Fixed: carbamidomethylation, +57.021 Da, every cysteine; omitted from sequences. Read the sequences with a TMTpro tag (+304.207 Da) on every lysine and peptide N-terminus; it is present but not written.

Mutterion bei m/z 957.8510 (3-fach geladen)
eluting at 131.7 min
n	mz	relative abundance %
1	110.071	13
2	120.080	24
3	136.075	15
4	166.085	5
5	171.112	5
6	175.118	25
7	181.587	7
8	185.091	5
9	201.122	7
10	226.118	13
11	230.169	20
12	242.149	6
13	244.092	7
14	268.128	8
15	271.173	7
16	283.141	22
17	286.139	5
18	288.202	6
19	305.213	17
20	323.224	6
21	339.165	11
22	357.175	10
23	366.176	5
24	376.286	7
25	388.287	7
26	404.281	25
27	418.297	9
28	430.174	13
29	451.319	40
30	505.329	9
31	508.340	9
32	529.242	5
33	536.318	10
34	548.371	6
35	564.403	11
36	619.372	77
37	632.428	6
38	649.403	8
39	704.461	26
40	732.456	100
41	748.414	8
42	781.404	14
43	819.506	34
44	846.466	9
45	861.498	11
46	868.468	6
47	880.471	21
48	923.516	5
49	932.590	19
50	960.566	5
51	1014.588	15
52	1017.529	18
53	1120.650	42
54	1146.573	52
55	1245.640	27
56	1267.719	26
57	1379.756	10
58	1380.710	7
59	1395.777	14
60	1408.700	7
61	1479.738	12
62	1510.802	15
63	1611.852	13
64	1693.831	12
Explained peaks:
120.080  Imm-F
171.112  int(IG)
175.118  y1
201.122  int(VT)
226.118  int(PQ)
244.092  int(DQ)
271.173  y2-NH3
283.141  int(PQG)
288.202  y2
305.213  whole tag
376.286  a1
404.281  b1
430.174  int(PQGM[+15.9949])
505.329  b2
529.242  int(PQGM[+15.9949]V)
536.318  y4
619.372  b3
649.403  y5
704.461  a4
732.456  b4
819.506  y7
932.590  y8
1014.588  b7
1120.650  y10
1267.719  y11
1395.777  y12
1510.802  y13
1611.852  y14
Top hit: VTNIPQGM[+15.9949]VTDQFGMIGLLTFIR - very strong
Calculated mass: 2870.5359 Da | Precursor error: -1.6 ppm | Backbone bonds with an ion: 16 of 22 | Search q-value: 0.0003 | Protein: CCR4-NOT transcription complex subunit 2 (Cnot2, Q8C5L3) | Position in protein: 343-365 | Species: Mus musculus | Observed mass: 2870.531 Da | Stretches of unproven order: P5-G7, M8-V9, G14-M15, G17-L18, T20-F21

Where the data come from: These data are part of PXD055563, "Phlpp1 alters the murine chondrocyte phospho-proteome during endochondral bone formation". Taxonomy: Mus musculus. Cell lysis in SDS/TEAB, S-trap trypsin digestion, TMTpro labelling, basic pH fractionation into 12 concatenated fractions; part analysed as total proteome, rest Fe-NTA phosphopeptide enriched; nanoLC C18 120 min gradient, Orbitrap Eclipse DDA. enzyme=trypsin.